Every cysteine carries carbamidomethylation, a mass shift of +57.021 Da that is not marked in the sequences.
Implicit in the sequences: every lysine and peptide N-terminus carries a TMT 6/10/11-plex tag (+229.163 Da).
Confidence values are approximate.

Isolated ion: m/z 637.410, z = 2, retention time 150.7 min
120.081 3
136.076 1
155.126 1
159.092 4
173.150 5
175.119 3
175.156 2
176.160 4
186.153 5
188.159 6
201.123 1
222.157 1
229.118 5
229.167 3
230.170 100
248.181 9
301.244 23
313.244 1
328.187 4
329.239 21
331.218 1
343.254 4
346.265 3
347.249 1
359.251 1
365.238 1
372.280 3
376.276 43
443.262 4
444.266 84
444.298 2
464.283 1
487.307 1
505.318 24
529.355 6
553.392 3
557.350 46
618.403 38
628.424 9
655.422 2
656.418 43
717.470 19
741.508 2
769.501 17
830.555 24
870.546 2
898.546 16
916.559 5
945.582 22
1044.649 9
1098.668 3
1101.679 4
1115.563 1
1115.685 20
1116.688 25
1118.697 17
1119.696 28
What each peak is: 201.123 -> internal DL-CO, 229.118 -> internal DL, 230.170 -> whole tag, 301.244 -> a1, 328.187 -> internal DLV, 329.239 -> b1, 359.251 -> y1-NH3, 376.276 -> y1, 444.266 -> b2, 487.307 -> y2-H2O, 505.318 -> y2, 529.355 -> a3, 557.350 -> b3, 618.403 -> y3, 628.424 -> a4, 656.418 -> b4, 717.470 -> y4, 741.508 -> a5, 769.501 -> b5, 830.555 -> y5, 870.546 -> a6, 898.546 -> b6, 945.582 -> y6
Assignment: VDLVLEK
How sure: confident, 99%
Calculated monoisotopic mass: 1272.8059 Da; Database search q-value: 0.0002; Species: Homo sapiens; Precursor neutral mass: 1272.805 Da

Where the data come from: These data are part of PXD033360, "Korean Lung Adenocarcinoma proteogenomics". The sample under study is from Homo sapiens. Sample details: material: lung tissue; clinical group: never-smoker lung adenocarcinoma without EGFR or ALK alteration; extract: tryptic peptides, high-pH reversed-phase fraction, global proteome; fraction: 4. enzyme=trypsin. Instrument used: Q Exactive. Fragmentation used: HCD.